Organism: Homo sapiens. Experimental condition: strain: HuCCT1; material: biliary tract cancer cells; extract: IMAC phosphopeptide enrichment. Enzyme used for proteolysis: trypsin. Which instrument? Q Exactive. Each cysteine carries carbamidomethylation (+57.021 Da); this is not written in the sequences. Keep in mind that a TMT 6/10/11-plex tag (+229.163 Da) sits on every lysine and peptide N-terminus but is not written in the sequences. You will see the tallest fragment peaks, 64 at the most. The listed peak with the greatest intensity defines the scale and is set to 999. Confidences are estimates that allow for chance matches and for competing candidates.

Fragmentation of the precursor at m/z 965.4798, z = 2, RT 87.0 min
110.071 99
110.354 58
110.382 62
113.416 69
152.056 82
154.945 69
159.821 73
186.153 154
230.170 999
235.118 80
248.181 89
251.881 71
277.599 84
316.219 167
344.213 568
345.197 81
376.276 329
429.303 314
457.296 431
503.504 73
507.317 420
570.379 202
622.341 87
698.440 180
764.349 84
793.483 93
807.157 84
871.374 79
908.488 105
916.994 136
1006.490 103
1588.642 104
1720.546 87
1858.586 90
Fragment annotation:
230.170,tag ion
316.219,a1
344.213,b1
376.276,y1
429.303,a2
457.296,b2
507.317,y2
570.379,b3
622.341,y3
698.440,b4
1006.490,y6-H3PO4
Peptide: NLLQQS(ph)WEDMK
Assignment confidence: almost certain, 99%
Alternative assignments: n/a
Molecular formula: C76[13C]8H135N18[15N]2O27PS
Calculated monoisotopic mass: 1928.9473 Da
Precursor error: -1.2 ppm
Intensity explained: 65%
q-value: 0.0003
Taxon: Homo sapiens
Residues the ladder does not order: Q5-E8